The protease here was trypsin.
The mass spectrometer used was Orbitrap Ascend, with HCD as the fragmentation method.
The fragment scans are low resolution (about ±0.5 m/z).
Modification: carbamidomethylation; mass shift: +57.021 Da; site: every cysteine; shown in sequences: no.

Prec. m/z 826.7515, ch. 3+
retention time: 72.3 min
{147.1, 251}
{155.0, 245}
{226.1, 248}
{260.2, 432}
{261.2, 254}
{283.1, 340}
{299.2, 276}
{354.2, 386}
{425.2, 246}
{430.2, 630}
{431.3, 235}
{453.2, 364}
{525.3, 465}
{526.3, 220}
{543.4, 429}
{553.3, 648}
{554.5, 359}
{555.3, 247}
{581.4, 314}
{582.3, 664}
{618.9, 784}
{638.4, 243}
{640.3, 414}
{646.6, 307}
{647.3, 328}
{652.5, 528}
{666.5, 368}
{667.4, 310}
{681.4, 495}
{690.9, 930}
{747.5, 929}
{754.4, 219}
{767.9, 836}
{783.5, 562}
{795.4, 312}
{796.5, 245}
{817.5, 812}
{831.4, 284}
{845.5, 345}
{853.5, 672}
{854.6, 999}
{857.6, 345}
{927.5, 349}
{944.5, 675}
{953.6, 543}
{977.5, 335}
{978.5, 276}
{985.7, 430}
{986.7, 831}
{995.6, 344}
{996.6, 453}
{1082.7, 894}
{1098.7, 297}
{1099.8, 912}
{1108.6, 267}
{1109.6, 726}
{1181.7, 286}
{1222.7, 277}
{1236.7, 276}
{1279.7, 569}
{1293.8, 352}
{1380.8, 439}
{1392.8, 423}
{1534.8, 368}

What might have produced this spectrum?
NAIDDGCVVPGAGAVEVAMAEALIK[Label:13C(6)15N(2)], 99%

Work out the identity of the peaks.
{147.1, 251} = ?
{155.0, 245} = y1
{226.1, 248} = ?
{260.2, 432} = ?
{261.2, 254} = ?
{283.1, 340} = ?
{299.2, 276} = b3
{354.2, 386} = ?
{425.2, 246} = ?
{430.2, 630} = ?
{431.3, 235} = ?
{453.2, 364} = ?
{525.3, 465} = ?
{526.3, 220} = ?
{543.4, 429} = ?
{553.3, 648} = ?
{554.5, 359} = ?
{555.3, 247} = ?
{581.4, 314} = y5
{582.3, 664} = ?
{618.9, 784} = ?
{638.4, 243} = ?
{640.3, 414} = b14-H2O++
{646.6, 307} = ?
{647.3, 328} = ?
{652.5, 528} = y6
{666.5, 368} = ?
{667.4, 310} = ?
{681.4, 495} = ?
{690.9, 930} = y14++
{747.5, 929} = ?
{754.4, 219} = b16-H2O++
{767.9, 836} = y16++
{783.5, 562} = y7
{795.4, 312} = ?
{796.5, 245} = ?
{817.5, 812} = y17++
{831.4, 284} = ?
{845.5, 345} = b8
{853.5, 672} = ?
{854.6, 999} = y8
{857.6, 345} = ?
{927.5, 349} = ?
{944.5, 675} = b9
{953.6, 543} = y9
{977.5, 335} = ?
{978.5, 276} = ?
{985.7, 430} = ?
{986.7, 831} = ?
{995.6, 344} = ?
{996.6, 453} = ?
{1082.7, 894} = y10
{1098.7, 297} = b11
{1099.8, 912} = ?
{1108.6, 267} = ?
{1109.6, 726} = ?
{1181.7, 286} = y11
{1222.7, 277} = ?
{1236.7, 276} = ?
{1279.7, 569} = ?
{1293.8, 352} = ?
{1380.8, 439} = y14
{1392.8, 423} = ?
{1534.8, 368} = y16